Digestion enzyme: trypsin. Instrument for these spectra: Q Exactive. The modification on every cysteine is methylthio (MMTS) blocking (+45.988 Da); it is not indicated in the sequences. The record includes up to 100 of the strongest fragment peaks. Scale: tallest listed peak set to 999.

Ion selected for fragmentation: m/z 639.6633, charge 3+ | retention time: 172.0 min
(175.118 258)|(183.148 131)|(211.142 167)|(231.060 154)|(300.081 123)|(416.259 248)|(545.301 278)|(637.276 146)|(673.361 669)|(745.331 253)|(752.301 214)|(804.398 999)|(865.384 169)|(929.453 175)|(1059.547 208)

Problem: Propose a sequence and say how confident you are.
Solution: N[Deamidated]DSLSGAVIAAIMQEAGLR, 98%

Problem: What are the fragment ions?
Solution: 175.118: y1, 416.259: y4, 545.301: y5, 673.361: y6, 804.398: y7, 1059.547: y10, 231.060: b2, 745.331: b8, 929.453: b10, 300.081: b3-H2O